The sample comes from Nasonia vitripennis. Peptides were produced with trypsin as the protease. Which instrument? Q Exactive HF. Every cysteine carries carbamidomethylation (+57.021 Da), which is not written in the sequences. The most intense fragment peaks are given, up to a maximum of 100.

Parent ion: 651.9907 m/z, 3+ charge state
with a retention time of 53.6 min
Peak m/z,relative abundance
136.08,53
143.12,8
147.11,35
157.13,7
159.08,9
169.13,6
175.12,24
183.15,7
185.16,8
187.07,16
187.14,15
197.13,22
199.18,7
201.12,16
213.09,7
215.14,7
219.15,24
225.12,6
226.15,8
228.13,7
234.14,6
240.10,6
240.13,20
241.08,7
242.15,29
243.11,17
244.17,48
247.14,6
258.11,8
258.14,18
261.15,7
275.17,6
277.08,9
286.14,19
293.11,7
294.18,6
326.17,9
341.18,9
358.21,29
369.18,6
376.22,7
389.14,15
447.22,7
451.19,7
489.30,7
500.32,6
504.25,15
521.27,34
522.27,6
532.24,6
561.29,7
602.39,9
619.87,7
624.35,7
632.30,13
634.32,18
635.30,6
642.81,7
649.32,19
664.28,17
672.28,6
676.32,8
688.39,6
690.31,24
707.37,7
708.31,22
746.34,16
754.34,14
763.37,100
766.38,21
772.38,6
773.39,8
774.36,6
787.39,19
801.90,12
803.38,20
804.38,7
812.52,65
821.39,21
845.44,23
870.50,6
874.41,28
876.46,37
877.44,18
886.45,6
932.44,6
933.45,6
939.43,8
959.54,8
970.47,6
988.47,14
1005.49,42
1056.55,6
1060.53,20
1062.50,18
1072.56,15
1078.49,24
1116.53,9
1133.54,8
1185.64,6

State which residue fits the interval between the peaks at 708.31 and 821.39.
Between the peaks lies a gap of 113.08, matching leucine or isoleucine (L/I), for which the residue mass is 113.08.

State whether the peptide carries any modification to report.
No.

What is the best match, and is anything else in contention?
EKYESALQEINQYNPK
Reliability: 99%

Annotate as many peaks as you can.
{"763.37": "y6", "136.08": "immonium Y", "244.17": "y2", "1005.49": "y8", "876.46": "y7", "147.11": "y1", "521.27": "y4", "242.15": "int(LQ)", "358.21": "y3", "1078.49": "b9", "690.31": "b6-H2O", "708.31": "b6", "821.39": "b7", "240.13": "b2-H2O", "803.38": "b7-H2O", "649.32": "y5", "258.14": "b2", "243.11": "int(NQ)", "746.34": "y6-NH3", "504.25": "y4-NH3", "988.47": "y8-NH3", "632.30": "y5-NH3", "159.08": "int(SA)", "341.18": "y3-NH3", "1116.53": "y9-NH3", "258.11": "int(QE)", "1133.54": "y9", "226.15": "y2-H2O", "804.38": "b7-NH3", "293.11": "int(YE)", "228.13": "int(IN)", "532.24": "b4-H2O", "240.10": "int(QE-H2O)", "932.44": "b8-NH3"}
Probable co-eluting peptide: LTEM[Oxidation]PILLTQK/2 at m/z 651.87, with b2 215.14, y2 275.17, y3 376.22, y4 489.30, y5 602.39, y7 812.52